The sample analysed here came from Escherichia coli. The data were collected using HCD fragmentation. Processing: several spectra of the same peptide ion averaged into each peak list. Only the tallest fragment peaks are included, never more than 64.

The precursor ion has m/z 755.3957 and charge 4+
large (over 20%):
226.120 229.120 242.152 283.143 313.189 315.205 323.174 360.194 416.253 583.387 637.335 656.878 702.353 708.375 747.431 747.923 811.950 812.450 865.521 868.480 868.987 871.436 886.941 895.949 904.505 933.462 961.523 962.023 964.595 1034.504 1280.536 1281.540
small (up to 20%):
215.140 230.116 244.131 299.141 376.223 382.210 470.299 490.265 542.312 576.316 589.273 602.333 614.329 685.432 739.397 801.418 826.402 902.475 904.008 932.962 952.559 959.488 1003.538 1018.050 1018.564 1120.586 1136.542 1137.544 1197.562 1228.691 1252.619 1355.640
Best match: LLKDIPGQVYTPPQLGTYYYAFNTQK
Certainty: 0.99
Close rivals: n/a
Elemental formula: C143H212N32O40 | Calculated mass: 3017.5539 Da | Share of listed intensity explained: 31% | Backbone bonds with an ion: 13 of 25 | Protein: Periplasmic murein peptide-binding protein MppA (mppA, P77348) | Species: Escherichia coli
Explained peaks:
376.223  y3
490.265  y4
637.335  y5
708.375  y6
871.436  y7
1034.504  y8
1197.562  y9
1355.640  y11
895.949  y15^2
470.299  b4
583.387  b5
865.521  b8
964.595  b9
1228.691  b11
886.941  y15-18^2
283.143  internal-PGQ
323.174  internal-PPQ
382.210  internal-PGQV